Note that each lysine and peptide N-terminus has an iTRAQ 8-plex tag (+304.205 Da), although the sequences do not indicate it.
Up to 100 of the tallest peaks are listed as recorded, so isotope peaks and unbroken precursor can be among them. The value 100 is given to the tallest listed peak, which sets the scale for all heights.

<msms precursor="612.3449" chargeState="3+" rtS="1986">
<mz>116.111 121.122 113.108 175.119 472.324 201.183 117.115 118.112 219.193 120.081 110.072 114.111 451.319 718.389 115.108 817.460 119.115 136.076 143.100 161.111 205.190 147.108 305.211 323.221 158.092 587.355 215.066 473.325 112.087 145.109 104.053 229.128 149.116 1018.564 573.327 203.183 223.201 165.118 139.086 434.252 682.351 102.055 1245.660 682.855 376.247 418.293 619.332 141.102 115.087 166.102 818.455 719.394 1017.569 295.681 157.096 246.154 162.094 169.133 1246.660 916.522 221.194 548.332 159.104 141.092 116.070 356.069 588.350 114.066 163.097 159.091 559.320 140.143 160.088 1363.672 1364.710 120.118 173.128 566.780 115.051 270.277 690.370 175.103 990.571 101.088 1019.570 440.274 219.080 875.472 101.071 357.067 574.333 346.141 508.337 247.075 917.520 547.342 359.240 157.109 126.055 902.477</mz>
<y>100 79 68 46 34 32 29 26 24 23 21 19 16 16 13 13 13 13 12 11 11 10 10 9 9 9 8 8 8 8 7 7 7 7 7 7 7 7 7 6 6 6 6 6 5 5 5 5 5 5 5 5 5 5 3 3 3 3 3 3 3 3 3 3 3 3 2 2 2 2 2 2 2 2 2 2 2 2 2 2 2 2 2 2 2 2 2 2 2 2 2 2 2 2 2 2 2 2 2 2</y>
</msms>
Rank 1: ERPMTVVMDLIAR (99%)
Mods: only the fixed ones
Calculated monoisotopic mass: 1834.0112 Da
Error: +0.9 ppm
Intensity explained: 64%
Annotation:
Imm-E: 102.055
Imm-M: 104.053
Imm-R-NH3: 112.087
tag reporter: 113.108
tag reporter: 114.111
tag reporter: 115.108
tag reporter: 116.111
tag reporter: 117.115
tag reporter: 118.112
tag reporter: 119.115
tag reporter: 120.118
tag reporter: 121.122
y1-H2O: 157.109
y1-NH3: 158.092
y1: 175.119
y2-NH3: 229.128
y2: 246.154
b2++: 295.681
whole tag: 305.211
int VMD: 346.141
y3: 359.240
b1: 434.252
y4: 472.324
y4 13C: 473.325
b7++: 559.320
b2-NH3: 573.327
b2-NH3 13C: 574.333
y5: 587.355
b9++: 682.351
b9++ 13C: 682.855
y6: 718.389
y6 13C: 719.394
y7: 817.460
b5-NH3: 902.477
y8: 916.522
y8 13C: 917.520
a6: 990.571
y9: 1017.569
b6: 1018.564
b6 13C: 1019.570
y11: 1245.660
y11 13C: 1246.660

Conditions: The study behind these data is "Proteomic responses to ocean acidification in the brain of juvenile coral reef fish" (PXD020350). The specimen is from Acanthochromis polyacanthus. Digestion was done with trypsin. Measured on Q Exactive HF.